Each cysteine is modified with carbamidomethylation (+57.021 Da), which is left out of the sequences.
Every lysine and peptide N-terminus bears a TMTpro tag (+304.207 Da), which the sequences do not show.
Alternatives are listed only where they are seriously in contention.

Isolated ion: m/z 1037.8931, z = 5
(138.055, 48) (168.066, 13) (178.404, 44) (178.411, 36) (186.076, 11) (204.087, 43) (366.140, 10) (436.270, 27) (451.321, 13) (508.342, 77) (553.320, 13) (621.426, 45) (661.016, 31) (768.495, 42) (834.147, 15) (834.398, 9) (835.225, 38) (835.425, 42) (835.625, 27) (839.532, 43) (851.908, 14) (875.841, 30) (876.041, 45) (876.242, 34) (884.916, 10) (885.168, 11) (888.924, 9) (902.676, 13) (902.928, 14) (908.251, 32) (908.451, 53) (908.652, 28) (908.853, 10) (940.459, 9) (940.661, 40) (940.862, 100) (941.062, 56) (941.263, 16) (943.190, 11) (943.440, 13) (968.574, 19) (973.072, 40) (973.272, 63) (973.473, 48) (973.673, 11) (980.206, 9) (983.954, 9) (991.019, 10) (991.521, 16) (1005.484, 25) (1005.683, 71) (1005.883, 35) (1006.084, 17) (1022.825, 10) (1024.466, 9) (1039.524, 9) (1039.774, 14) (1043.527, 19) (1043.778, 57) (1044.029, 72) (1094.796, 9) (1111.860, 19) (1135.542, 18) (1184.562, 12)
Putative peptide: VVRPDSELGERPPEDN[Glycan:HexNAc2Hex5]QSFQYDHEAFLGK isolated at M+1
Probability: 90%
Matched intensity: 46% | Species: Homo sapiens | Stretches of unproven order: V1-D5, S6-D15, N16-D22
Fragment matches: 940.86 -> Y4 5+ iso2, 508.34 -> y2, 1044.03 -> Y1 4+ iso2, 1043.78 -> Y1 4+ iso1, 941.06 -> Y4 5+ iso3, 138.06 -> HexNAc fragment, 621.43 -> y3, 839.53 -> y5, 204.09 -> HexNAc, 768.50 -> y4, 940.66 -> Y4 5+ iso1, 661.02 -> b15 3+, 436.27 -> b5 2+, 1043.53 -> Y1 4+, 968.57 -> y6, 991.52 -> b15 2+ iso1, 168.07 -> HexNAc-2H2O, 451.32 -> y1, 553.32 -> y7 2+, 186.08 -> HexNAc-H2O, 366.14 -> HexHexNAc, 991.02 -> b15 2+, 1039.52 -> b16-NH3 2+, 940.46 -> Y4 5+

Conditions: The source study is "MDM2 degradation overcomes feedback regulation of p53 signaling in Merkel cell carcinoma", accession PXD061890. The material is from Homo sapiens. The digest was prepared with trypsin. Fragmentation by HCD; spectra measured on Orbitrap Fusion Lumos.